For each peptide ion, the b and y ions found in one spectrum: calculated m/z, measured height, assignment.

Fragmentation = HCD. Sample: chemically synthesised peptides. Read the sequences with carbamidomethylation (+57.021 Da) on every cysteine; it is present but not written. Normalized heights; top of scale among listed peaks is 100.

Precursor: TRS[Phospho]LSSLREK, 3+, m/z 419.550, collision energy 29
• 632.3726/100 "y5"
• 545.3406/56 "y4"
• 432.2565/36 "y3"
• 316.6899/34 "y5++"
• 719.4046/30 "y6"
• 147.1128/26 "y1"
• 360.2060/22 "y6++"
• 425.1544/19 "b3"
• 258.1561/14 "b2"
• 555.7688/13 "b9++"
• 491.2475/9 "b8++"
• 273.1739/8 "y4++"
• 276.1554/6 "y2"
• 416.7480/5 "y7++"
• 213.0809/4 "b3++"
• 313.1389/4 "b5++"

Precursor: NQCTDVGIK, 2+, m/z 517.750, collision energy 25
• 792.3920/100 "y7"
• 243.1088/41 "b2"
• 632.3614/32 "y6"
• 317.2183/17 "y3"
• 416.2867/17 "y4"
• 460.7289/15 "y8++"
• 147.1128/12 "y1"
• 531.3137/9 "y5"
• 403.1394/7 "b3"
• 619.2141/4 "b5"
• 396.6996/3 "y7++"
• 260.1969/2 "y2"
• 920.4506/2 "y8"
• 718.2825/1 "b6"
• 888.3880/1 "b8"

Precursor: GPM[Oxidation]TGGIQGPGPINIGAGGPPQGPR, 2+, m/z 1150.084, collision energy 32
• 893.4588/100 "y10"
• 1541.8184/94 "y17"
• 1484.7969/75 "y16"
• 1120.5858/50 "y12"
• 765.4002/43 "y8"
• 651.3573/40 "y6"
• 1669.8768/38 "y18"
• 1330.7227/30 "y14"
• 1006.5428/29 "y11"
• 1121.5735/29 "y24++"
• 836.4373/22 "y9"
• 758.3502/20 "b8"
• 329.1932/18 "y3"
• 708.3787/18 "y7"
• 1387.7440/17 "y15"
• 630.2916/16 "b7"
• 742.9020/16 "y16++"
• 771.4128/13 "y17++"
• 815.3716/11 "b9"
• 554.3045/10 "y5"
• 403.1646/9 "b4"
• 302.1169/8 "b3"
• 517.2075/8 "b6"
• 272.1717/7 "y2"
• 460.1860/7 "b5"
• 835.4421/7 "y18++"
• 457.2518/6 "y4"
• 155.0815/5 "b2"
• 1179.5826/5 "b13"
• 1782.9609/5 "y19"
• 1897.0039/5 "y21"
• 175.1190/4 "y1"
• 969.4459/4 "b11"
• 1233.6698/4 "y13"
• 1293.6256/3 "b14"
• 1406.7097/3 "b15"
• 1839.9824/3 "y20"
• 665.8649/2 "y14++"
• 912.4244/2 "b10"
• 920.4948/2 "y20++"
• 949.0056/2 "y21++"
• 1534.7682/2 "b17"

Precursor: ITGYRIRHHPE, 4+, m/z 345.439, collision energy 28
• 245.1132/100 "y2"
• 422.5548/65 "y10+++"
• 582.8047/7 "y9++"
• 388.8722/6 "y9+++"
• 148.0604/3 "y1"
• 430.7587/3 "b7++"
• 499.2881/3 "b8++"
• 382.1721/2 "y3"
• 554.2939/2 "y8++"
• 215.1390/1 "b2"
• 860.5101/1 "b7"